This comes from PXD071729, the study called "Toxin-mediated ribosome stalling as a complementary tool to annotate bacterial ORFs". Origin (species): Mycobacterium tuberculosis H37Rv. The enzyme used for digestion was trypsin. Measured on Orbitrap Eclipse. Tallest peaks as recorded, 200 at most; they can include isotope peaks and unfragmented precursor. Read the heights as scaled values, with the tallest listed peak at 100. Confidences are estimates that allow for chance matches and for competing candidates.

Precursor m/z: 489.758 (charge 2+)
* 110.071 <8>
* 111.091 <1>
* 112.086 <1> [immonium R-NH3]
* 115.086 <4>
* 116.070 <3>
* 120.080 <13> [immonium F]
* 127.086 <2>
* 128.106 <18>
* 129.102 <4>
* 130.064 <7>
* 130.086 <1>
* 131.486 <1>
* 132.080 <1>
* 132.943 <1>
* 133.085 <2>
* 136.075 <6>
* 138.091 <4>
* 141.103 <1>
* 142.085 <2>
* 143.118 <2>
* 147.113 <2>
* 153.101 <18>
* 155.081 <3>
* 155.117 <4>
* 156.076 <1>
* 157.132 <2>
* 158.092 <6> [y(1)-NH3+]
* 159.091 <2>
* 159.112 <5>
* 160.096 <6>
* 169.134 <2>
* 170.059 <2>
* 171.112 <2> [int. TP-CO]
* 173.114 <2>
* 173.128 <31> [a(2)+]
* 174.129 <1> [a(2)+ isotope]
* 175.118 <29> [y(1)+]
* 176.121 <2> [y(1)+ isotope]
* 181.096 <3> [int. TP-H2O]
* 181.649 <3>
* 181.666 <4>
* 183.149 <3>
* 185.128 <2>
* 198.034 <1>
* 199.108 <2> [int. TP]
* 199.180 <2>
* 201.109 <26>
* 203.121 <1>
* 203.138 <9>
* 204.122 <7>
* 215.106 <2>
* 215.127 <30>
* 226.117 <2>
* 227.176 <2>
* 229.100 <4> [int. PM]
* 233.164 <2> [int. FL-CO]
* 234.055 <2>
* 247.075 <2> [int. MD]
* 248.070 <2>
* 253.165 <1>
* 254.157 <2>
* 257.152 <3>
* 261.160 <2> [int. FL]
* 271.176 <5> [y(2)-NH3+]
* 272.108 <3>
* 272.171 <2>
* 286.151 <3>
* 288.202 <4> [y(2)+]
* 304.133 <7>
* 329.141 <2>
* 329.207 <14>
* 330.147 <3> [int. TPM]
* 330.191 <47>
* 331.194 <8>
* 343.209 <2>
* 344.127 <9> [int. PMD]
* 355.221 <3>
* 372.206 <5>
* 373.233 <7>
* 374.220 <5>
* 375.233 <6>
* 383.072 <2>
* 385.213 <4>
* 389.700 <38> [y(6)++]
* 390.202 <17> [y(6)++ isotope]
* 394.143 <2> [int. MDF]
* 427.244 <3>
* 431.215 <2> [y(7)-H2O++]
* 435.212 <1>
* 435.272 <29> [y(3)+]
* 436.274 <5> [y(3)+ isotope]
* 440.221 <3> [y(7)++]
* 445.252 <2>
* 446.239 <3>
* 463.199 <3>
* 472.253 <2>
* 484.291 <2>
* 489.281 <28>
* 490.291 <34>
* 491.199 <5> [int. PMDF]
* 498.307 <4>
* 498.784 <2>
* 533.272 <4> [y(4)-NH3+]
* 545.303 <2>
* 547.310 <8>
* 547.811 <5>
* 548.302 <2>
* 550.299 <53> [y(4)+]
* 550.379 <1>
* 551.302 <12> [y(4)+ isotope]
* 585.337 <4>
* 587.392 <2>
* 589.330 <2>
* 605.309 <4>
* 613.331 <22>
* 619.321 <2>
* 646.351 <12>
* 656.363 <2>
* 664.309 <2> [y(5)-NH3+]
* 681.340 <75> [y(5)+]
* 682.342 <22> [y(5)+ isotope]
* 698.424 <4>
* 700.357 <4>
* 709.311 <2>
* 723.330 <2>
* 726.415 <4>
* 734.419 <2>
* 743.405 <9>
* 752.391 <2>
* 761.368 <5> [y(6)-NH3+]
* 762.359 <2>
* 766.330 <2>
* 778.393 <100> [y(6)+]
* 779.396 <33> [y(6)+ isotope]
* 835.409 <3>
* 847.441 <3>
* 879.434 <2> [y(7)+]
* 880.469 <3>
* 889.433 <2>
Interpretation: VTPMDFLR
Confidence in the match: almost certain
Alternatives: none
Mods: none
Molecular formula: C44H71N11O12S
Calculated monoisotopic mass: 977.5004 Da
Matched intensity: 50%
Source protein: Putative ligase Rv1013 (pks16, O05598)
Precursor neutral mass: 977.501 Da
Apparently also in the isolation window: DLRVEIPGVDTVR [z=3] - 375.233 [y(3)+], 484.291 [b(4)+], 589.330 [y(5)+], 613.331 [b(5)+], 646.351 [y(6)+], 726.415 [b(6)+], 743.405 [y(7)+]